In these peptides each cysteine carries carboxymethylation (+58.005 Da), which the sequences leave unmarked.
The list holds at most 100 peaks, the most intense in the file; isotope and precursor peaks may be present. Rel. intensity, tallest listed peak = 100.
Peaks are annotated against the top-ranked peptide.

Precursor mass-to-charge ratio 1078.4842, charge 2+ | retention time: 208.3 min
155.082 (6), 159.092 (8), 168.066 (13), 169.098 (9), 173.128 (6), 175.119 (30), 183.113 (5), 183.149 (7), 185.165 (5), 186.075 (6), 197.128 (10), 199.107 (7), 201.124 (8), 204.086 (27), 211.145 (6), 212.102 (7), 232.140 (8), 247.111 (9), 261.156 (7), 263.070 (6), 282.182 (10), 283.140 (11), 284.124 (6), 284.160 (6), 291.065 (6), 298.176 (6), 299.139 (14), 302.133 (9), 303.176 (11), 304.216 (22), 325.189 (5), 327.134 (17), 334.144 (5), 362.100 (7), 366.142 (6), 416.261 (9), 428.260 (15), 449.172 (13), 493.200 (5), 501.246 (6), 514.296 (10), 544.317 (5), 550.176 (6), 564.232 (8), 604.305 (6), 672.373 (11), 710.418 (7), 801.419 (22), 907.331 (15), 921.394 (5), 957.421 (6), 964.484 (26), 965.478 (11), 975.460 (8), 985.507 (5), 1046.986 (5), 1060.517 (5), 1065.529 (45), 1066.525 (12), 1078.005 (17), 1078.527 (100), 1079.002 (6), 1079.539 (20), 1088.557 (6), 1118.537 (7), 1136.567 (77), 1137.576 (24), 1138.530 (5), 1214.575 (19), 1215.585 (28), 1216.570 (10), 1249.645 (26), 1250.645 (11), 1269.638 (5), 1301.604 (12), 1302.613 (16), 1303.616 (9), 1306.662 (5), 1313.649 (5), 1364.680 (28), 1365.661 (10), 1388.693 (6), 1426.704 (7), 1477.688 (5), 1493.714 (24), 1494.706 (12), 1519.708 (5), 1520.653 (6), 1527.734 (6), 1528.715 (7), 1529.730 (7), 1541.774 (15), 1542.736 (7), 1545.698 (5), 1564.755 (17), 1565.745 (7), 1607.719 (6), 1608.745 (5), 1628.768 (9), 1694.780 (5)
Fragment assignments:
175.119,y(1)
303.176,y(2)
416.261,y(3)
544.317,y(4)
672.373,y(5)
801.419,y(6)
964.484,y(7)
1065.529,y(8)
1136.567,y(9)
1249.645,y(10)
1364.680,y(11)
1493.714,y(12)
1564.755,y(13)
201.124,b(2)
907.331,b(8)
183.113,b(2)-H2O
284.160,b(3)-H2O
173.128,a(2)
362.100,internal-CEA
1066.525,y(8) isotope
1137.576,y(9) isotope
1250.645,y(10) isotope
1494.706,y(12) isotope
1565.745,y(13) isotope
ID: LSTCEAEDIATYEQQLQR
Confidence in the match: 90%
Formula: C89H142N24O36S
Theoretical neutral mass: 2154.9739 Da
Mass error: -9.3 ppm
Matched intensity: 37%
Backbone bonds with an ion: 14 of 17
Order taken from the database: L1-S2, T3-E5

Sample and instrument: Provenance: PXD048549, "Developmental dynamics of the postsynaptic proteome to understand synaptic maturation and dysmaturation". Species in the dataset: Callithrix jacchus and Mus musculus. The study tracks how the protein composition of the postsynaptic density changes during brain development in mice (2 to 12 weeks) and common marmosets (0 to 24 months) using label-free proteomics of purified postsynaptic density fractions. This dataset holds a single marmoset brain run, so it supports no within-dataset comparison. The peptides come from proteins digested with trypsin. For these measurements the instrument was Q Exactive HF-X and fragmentation was done by HCD.